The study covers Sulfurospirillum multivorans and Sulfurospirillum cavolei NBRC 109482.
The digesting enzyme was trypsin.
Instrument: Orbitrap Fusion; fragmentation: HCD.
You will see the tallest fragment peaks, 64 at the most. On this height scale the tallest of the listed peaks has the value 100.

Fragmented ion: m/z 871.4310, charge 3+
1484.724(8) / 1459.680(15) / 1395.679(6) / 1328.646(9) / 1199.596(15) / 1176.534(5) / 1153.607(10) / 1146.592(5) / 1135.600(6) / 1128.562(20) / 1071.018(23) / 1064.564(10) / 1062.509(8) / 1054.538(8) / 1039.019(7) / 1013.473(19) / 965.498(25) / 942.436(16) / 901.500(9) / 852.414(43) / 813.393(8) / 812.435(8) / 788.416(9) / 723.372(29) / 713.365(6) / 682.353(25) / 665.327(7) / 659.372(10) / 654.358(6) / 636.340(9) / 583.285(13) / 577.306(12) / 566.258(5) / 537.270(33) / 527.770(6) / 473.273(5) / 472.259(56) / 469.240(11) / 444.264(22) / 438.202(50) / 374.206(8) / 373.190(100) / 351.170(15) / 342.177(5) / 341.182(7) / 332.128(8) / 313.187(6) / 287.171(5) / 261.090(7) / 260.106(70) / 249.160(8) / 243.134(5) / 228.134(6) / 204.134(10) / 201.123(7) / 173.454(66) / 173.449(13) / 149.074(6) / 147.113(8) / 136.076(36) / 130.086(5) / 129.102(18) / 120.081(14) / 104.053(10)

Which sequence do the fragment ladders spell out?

The uncharged mass of the precursor at m/z 871.4310 (3+) is 2611.271 Da.

y series from the C-terminal end, starting value H2O + H+ (19.018):
y1 147.113: +128.095 = K
y2 204.134: +57.021 = G
y3 351.170: +147.036 = M(+15.99)
y4 438.202: +87.032 = S
y5 537.270: +99.068 = V
y6 636.340: +99.070 = V
y7 723.372: +87.032 = S
y8 852.414: +129.042 = E
y9 965.498: +113.084 = L/I
y10 1128.562: +163.064 = Y
y11 1199.596: +71.034 = A
y12 1328.646: +129.050 = E
y13 1459.680: +131.034 = M
From the final y ion to the whole peptide (MH+): 1152.60 = a gap, left open

b series (read from the N-terminus; start 1.007, a proton):
b2 260.106: +259.099 = a gap that could be C(+57.02) + V, or M + Q
b3 373.190: +113.084 = L/I
b4 472.259: +99.069 = V
b? 713.365: +241.106 = a gap, left open
b? 812.435: +99.070 = V
b? 1054.538: +242.103 = a gap that could be N + Q
b? 1153.607: +99.069 = V
b? 1484.724: +331.117 = a gap, left open

That gives [259.099]LV[241.106]V[242.103]VMEAYLESVVSM(ox)GK; these steps do not settle the rest. Read L as L or I.

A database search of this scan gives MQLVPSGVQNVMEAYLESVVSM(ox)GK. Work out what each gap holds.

259.099 = MQ (calculated 259.099)
241.106 = PSG (calculated 241.106)
242.103 = QN (calculated 242.102)
Its calculated mass is 2611.270 Da, and the precursor gives 2611.271.

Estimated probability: 99%
Peak annotations: 373.190: b3, 260.106: b2, 472.259: b4, 438.202: y4, 852.414: y8, 136.076: immonium Y, 537.270: y5, 723.372: y7, 965.498: y9, 1071.018: y20(2+), 444.264: a4, 1128.562: y10, 129.102: y1-H2O, 1199.596: y11, 351.170: y3, 1459.680: y13, 583.285: internal PSGVQN, 469.240: internal PSGVQ, 104.053: immonium M, 1064.564: y10-CH4SO, 204.134: y2, 1153.607: b11, 659.372: y7-CH4SO, 1328.646: y12, 788.416: y8-CH4SO, 901.500: y9-CH4SO, 636.340: y6, 374.206: y4-CH4SO, 812.435: b8, 332.128: internal MEA, 1062.509: y20-NH3(2+), 1484.724: b14, 147.113: y1, 1054.538: b10, 1039.019: y20-CH4SO(2+), 261.090: internal ME, 341.182: internal VPSG, 1135.600: b11-H2O, 713.365: b7, 228.134: internal VQ, 1395.679: b13-H2O, 473.273: y5-CH4SO, 287.171: y3-CH4SO, 130.086: y1-NH3, 243.134: internal LE, 342.177: internal VQN